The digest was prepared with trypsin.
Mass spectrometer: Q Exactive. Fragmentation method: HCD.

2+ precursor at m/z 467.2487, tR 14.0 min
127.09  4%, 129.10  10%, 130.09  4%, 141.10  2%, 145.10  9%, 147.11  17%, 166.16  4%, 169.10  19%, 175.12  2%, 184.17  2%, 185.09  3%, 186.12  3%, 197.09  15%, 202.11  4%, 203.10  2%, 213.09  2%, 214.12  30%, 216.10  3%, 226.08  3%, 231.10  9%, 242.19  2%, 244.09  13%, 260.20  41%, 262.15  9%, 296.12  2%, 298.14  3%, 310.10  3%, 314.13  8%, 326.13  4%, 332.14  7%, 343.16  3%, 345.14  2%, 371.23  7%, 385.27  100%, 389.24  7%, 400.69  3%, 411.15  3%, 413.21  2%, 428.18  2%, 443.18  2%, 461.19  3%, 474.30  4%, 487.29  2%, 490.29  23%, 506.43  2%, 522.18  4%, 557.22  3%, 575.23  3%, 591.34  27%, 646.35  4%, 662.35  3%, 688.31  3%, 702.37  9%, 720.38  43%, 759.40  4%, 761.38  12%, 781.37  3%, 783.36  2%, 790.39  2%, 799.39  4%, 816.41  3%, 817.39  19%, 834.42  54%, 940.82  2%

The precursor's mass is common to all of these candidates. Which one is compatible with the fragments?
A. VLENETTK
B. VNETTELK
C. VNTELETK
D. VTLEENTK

B, sequence VNETTELK. b and y ions with a match: 2 for A, 9 for B, 5 for C and 2 for D.

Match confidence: confident
Assignments: y1-H2O+ (129.10); y1-NH3+ (130.09); y1+ (147.11); internal-TT-H2O (185.09); a2+ (186.12); b2-NH3+ (197.09); internal-TT (203.10); internal-ET-H2O (213.09); b2+ (214.12); internal-NE-CO (216.10); internal-NE-H2O (226.08); internal-ET (231.10); y2-H2O+ (242.19); internal-NE (244.09); y2+ (260.20); internal-ETT-H2O (314.13); b3-NH3+ (326.13); internal-ETT (332.14); b3+ (343.16); internal-NET (345.14); y3-H2O+ (371.23); y3+ (389.24); internal-ETTE (461.19); y4+ (490.29); y5+ (591.34); y6-H2O+ (702.37); y6+ (720.38); y7-H2O+ (816.41); y7-NH3+ (817.39); y7+ (834.42)